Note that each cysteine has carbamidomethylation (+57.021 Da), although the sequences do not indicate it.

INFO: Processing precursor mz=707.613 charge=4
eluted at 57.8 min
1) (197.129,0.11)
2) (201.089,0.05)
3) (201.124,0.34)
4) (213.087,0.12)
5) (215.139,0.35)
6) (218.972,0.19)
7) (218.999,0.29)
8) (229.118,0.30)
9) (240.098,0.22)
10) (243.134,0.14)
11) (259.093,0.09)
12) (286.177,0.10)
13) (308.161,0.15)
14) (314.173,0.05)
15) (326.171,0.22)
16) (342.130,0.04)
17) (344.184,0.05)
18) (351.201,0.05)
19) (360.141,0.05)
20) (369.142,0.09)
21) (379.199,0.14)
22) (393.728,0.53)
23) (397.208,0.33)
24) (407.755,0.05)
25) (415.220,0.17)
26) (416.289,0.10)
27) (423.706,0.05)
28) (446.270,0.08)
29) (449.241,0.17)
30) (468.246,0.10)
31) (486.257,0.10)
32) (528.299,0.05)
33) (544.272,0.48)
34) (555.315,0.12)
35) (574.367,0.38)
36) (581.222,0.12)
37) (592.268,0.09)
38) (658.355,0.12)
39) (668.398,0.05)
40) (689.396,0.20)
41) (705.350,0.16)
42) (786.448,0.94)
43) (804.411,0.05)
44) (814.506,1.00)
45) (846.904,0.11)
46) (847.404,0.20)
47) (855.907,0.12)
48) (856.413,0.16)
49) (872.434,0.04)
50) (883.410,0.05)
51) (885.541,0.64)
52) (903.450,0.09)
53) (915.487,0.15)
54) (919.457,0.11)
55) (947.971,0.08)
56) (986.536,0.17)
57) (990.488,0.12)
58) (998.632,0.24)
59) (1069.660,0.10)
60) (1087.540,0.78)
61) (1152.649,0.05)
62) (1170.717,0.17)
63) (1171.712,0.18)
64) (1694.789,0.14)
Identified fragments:
574.367	y5
689.396	y6
786.448	y7
393.728	y7^2
915.487	y8
986.536	y9
544.272	y15^3
449.241	y8-H2O^2
240.098	b2-NH3
369.142	b3-NH3
855.907	b16-H2O^2
947.971	b18-H2O^2
314.173	int. LAE
326.171	int. ETL-H2O
342.130	int. EPD
344.184	int. ETL
360.141	int. EET
856.413	b16-H2O^2+i
Best candidate: QQEETLVNGVVHGSYSLAEPDGTIRK
Estimated probability: 0.60
Close rivals: something else (prob. 0.40)
Neutral mass: 2826.423 Da

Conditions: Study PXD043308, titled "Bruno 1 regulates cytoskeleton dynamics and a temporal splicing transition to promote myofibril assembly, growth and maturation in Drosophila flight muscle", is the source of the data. Sample: Drosophila melanogaster. The sample: material: flight muscle. Protein digestion was performed with trypsin. MS/MS on Q Exactive HF, fragmentation by HCD.